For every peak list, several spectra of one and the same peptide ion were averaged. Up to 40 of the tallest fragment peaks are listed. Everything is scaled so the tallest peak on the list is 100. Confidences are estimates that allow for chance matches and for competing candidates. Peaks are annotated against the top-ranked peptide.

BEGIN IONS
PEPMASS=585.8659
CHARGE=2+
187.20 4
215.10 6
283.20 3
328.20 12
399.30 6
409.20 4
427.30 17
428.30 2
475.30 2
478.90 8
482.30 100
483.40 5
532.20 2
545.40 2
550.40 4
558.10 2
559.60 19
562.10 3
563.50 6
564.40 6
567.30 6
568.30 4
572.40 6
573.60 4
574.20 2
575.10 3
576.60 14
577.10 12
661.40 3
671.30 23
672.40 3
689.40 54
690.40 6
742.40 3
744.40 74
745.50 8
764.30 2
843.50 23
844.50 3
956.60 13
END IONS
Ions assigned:
482.30	y4
744.40	y6
843.50	y7
956.60	y8
478.90	y8 2+
215.10	b2
328.20	b3
427.30	b4
689.40	b6
564.40	y5-NH3
409.20	b4-H2O
572.40	b5-H2O
671.30	b6-H2O
187.20	a2
399.30	a4
661.40	a6
576.60	precursor-H2O 2+
428.30	b4 isotope
483.40	y4 isotope
690.40	b6 isotope
745.50	y6 isotope
844.50	y7 isotope
Top hit: TLLVYVPPLR (0.90)
Modified residues: none
Molecular formula: C57H95N13O13
Explained intensity: 83%

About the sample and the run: Origin (species): Schizosaccharomyces pombe. How were the ions fragmented? By CID. Fragment masses are of low resolution, good to about 0.5 m/z.